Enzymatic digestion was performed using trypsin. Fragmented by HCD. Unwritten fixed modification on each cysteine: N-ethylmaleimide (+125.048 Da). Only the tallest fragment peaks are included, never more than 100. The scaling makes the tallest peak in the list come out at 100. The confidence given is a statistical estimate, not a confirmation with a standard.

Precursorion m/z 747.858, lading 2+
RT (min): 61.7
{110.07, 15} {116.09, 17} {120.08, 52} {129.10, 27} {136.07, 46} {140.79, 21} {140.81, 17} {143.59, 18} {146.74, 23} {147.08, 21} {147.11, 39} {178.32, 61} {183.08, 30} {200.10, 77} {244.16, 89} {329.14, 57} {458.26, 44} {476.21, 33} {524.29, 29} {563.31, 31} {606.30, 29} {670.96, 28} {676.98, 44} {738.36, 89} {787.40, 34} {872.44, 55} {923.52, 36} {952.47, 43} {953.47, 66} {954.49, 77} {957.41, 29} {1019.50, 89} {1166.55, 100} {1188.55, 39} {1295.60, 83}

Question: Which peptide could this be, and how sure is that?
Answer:
1. AQQ(deam)FFDEAVVDPK [99%]

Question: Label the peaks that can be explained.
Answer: 120.08 -> imm(F), 129.10 -> y1-H2O, 147.11 -> y1, 183.08 -> b2-NH3, 200.10 -> b2, 244.16 -> y2, 329.14 -> b3, 458.26 -> y4, 476.21 -> b4, 872.44 -> y8, 1019.50 -> y9, 1166.55 -> y10, 1295.60 -> y11

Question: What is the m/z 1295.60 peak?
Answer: m/z 1295.60 is labelled y11, which refers to the last 11 residues (QFFDEAVVDPK), charge 1+.

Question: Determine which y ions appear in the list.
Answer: y1, y2, y4, y8, y9, y10 and y11.